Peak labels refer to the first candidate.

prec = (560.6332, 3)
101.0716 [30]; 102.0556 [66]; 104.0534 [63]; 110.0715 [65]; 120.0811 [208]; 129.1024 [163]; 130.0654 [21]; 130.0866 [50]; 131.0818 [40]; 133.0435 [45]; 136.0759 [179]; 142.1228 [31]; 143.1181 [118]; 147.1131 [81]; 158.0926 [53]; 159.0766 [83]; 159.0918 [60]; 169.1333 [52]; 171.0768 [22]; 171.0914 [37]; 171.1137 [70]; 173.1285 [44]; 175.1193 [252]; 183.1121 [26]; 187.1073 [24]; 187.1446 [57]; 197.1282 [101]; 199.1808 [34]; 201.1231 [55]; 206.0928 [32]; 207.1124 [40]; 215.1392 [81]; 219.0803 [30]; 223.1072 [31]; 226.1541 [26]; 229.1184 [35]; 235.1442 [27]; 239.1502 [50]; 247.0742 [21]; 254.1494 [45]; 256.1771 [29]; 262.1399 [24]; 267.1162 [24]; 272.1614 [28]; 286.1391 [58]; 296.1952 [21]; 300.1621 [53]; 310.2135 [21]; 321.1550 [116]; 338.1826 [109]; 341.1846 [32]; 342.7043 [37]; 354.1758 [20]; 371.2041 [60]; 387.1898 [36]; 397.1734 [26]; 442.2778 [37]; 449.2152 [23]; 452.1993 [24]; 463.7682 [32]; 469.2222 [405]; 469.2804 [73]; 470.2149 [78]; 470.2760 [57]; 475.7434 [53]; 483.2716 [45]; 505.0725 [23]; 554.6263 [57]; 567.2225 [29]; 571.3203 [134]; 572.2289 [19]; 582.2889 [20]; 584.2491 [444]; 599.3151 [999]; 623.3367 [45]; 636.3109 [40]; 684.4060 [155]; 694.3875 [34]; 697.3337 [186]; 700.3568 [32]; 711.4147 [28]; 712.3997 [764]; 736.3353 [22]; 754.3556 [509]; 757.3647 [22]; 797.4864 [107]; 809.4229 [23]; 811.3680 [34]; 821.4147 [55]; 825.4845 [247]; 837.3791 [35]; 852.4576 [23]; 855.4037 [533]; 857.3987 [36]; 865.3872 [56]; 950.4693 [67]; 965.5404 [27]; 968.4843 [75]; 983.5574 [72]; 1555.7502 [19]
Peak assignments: [(175.1193, "y1"), (338.1826, "y2"), (469.2222, "y3"), (584.2491, "y4"), (697.3337, "y5"), (754.3556, "y6"), (855.4037, "y7"), (968.4843, "y8"), (256.1771, "b2"), (371.2041, "b3"), (470.2760, "b4"), (599.3151, "b5"), (300.1621, "b5 2+"), (712.3997, "b6"), (825.4845, "b7"), (463.7682, "b8 2+"), (983.5574, "b9"), (158.0926, "y1-NH3"), (321.1550, "y2-NH3"), (452.1993, "y3-NH3"), (567.2225, "y4-NH3"), (950.4693, "y8-H2O"), (475.7434, "y8-H2O 2+"), (239.1502, "b2-NH3"), (120.0811, "b2-NH3 2+"), (354.1758, "b3-NH3"), (582.2889, "b5-NH3"), (694.3875, "b6-H2O"), (965.5404, "b9-H2O"), (483.2716, "b9-H2O 2+"), (442.2778, "a4"), (571.3203, "a5"), (684.4060, "a6"), (797.4864, "a7"), (554.6263, "p-H2O 3+"), (131.0818, "internal TG-CO"), (143.1181, "internal GL-CO"), (159.0766, "internal TG"), (171.1137, "internal GL"), (187.1446, "internal LT-CO"), (197.1282, "internal LT-H2O"), (201.1231, "internal VE-CO"), (215.1392, "internal LT"), (219.0803, "internal DM-CO"), (229.1184, "internal VE"), (247.0742, "internal DM"), (254.1494, "internal LTG-H2O"), (272.1614, "internal LTG"), (286.1391, "internal GLD"), (387.1898, "internal TGLD"), (102.0556, "Imm-E"), (104.0534, "Imm-M"), (136.0759, "Imm-Y")]
Suggested sequence: VRDVEILTGLDMYR, 99%
Mass error: +3.9 ppm
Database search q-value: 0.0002
Protein match: Ectonucleotide pyrophosphatase/phosphodiesterase family member 2 (enpp2l, A0ABM3E2E4)
Protein positions: 817-830
Protein's organism: Salmo salar
Observed mass: 1678.878 Da
Order taken from the database: V1-R2

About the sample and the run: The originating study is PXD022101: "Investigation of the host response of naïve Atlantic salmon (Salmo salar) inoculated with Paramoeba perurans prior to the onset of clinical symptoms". Source organism: Salmo salar. Naive Atlantic salmon were challenged with the amoeba Paramoeba perurans, the cause of amoebic gill disease, and gill and serum were sampled from unchallenged controls and at 2, 3, 4, 7, 9, 11 and 14 days post-inoculation (four fish per timepoint). Label-free proteomics compared each timepoint with naive controls to characterise the early host immune response. This deposit holds serum runs only. Experimental condition: material: blood serum. Peptides were produced with trypsin as the protease. Instrument: Q Exactive (fragmentation by HCD).